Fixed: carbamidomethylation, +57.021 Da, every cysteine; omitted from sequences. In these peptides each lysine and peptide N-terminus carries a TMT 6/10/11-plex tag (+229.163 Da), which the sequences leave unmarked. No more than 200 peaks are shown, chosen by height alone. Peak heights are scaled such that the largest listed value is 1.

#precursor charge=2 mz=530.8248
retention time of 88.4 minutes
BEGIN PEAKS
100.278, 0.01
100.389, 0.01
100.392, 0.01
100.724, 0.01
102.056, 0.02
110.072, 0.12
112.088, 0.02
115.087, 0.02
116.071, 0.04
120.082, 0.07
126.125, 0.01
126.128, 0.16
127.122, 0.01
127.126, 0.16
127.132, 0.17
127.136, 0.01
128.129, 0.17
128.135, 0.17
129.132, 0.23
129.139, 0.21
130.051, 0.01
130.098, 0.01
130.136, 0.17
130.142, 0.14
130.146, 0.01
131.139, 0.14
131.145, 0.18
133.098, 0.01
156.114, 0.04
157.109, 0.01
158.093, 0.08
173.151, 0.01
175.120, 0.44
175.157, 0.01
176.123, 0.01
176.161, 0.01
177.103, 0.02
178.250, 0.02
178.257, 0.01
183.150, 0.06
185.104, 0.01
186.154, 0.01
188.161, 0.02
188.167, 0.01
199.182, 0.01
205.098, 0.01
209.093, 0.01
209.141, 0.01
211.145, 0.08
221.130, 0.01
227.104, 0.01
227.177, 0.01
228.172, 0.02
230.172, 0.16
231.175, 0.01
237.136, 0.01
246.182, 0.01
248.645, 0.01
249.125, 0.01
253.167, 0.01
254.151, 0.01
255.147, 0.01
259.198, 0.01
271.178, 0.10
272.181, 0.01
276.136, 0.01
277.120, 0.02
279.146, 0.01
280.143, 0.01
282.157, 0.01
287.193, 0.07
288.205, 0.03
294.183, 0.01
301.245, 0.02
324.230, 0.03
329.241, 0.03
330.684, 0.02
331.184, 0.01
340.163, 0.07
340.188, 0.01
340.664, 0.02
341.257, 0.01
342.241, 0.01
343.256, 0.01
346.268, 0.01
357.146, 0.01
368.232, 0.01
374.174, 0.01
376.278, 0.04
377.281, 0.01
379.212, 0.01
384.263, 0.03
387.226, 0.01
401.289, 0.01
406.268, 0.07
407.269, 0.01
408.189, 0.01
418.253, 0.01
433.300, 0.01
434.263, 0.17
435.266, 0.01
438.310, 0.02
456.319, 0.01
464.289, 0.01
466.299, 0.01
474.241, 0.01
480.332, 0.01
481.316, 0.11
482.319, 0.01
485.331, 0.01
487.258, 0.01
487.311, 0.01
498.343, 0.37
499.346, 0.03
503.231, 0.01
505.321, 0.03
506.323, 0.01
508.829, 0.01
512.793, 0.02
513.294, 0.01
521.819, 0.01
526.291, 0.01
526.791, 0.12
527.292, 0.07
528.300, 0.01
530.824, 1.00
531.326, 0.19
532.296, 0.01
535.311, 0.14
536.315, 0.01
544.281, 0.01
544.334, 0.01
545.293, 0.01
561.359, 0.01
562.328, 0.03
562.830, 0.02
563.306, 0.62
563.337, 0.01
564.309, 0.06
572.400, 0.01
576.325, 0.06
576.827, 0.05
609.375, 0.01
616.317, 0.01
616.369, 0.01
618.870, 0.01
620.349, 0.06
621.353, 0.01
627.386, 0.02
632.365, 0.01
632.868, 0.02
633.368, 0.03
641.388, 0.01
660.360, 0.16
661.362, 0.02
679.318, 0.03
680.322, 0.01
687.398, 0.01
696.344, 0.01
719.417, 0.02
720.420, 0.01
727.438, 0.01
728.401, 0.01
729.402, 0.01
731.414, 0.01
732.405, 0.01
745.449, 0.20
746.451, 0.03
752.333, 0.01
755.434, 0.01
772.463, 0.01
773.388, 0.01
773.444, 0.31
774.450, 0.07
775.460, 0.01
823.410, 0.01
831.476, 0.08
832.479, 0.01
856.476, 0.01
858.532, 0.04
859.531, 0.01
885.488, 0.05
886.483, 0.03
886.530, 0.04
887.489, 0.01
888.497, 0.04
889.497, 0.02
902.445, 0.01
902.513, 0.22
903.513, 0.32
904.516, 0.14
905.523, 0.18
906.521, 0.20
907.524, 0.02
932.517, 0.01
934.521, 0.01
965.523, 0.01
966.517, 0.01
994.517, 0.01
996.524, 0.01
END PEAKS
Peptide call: GFEPLLR
Posterior probability: 0.99
Calculated monoisotopic mass: 1059.6280 Da; Mass error: +6.7 ppm; Intensity explained: 70%; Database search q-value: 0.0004; Source protein: Hydrogen:quinone oxidoreductase (Dhaf_2742, B8FWF6); Residues: 39-45; Taxon: Desulfitobacterium hafniense; Neutral mass: 1059.635 Da
Assignments: 530.82 -> parent^2 | 563.31 -> b3 | 175.12 -> y1 | 498.34 -> y4 | 773.44 -> b5 | 129.13 -> tag reporter | 129.14 -> tag reporter | 745.45 -> a5 | 531.33 -> parent^2 M+1 | 131.15 -> tag reporter | 434.26 -> b2 | 128.14 -> tag reporter | 127.13 -> tag reporter | 128.13 -> tag reporter | 130.14 -> tag reporter | 127.13 -> tag reporter | 230.17 -> cleaved tag | 660.36 -> b4 | 126.13 -> tag reporter | 130.14 -> tag reporter | 131.14 -> tag reporter | 535.31 -> a3 | 481.32 -> y4-NH3 | 271.18 -> y2-NH3 | 211.15 -> int. PL | 158.09 -> y1-NH3 | 120.08 -> Imm-F | 406.27 -> a2 | 287.19 -> b1 | 774.45 -> b5 M+1 | 183.15 -> int. PL-CO | 564.31 -> b3 M+1 | 858.53 -> a6 | 886.53 -> b6 | 499.35 -> y4 M+1 | 288.21 -> y2 | 324.23 -> int. PLL | 746.45 -> a5 M+1 | 384.26 -> y3-NH3 | 661.36 -> b4 M+1 | 112.09 -> Imm-R-NH3 | 627.39 -> y5 | 102.06 -> Imm-E | 277.12 -> int. FE | 259.20 -> a1 | 482.32 -> y4-NH3 M+1 | 157.11 -> y1-H2O | 199.18 -> int. LL-CO | 227.18 -> int. LL | 536.32 -> a3 M+1 | 249.13 -> int. FE-CO | 435.27 -> b2 M+1 | 374.17 -> int. FEP | 227.10 -> int. EP | 176.12 -> y1 M+1 | 521.82 -> parent-H2O^2 | 231.18 -> cleaved tag M+1 | 401.29 -> y3 | 859.53 -> a6 M+1 | 480.33 -> y4-H2O | 609.38 -> y5-H2O | 755.43 -> b5-H2O | 545.29 -> b3-H2O | 407.27 -> a2 M+1 | 127.14 -> tag reporter | 775.46 -> b5 M+2 | 126.13 -> tag reporter | 130.15 -> tag reporter | 487.26 -> int. FEPL | 272.18 -> y2-NH3 M+1 | 340.19 -> int. EPL | 127.12 -> tag reporter | 632.37 -> a4 | 209.09 -> int. EP-H2O

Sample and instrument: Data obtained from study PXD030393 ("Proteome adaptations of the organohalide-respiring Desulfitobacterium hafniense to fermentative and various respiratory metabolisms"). The sample was sourced from Desulfitobacterium hafniense DCB-2. Experimental condition: strain: DCB-2; material: cells; extract: OFF-Gel peptide fraction; fraction: 09. The peptides result from digestion with trypsin. Peptides were fragmented with HCD and the spectra were recorded on Orbitrap Fusion Lumos.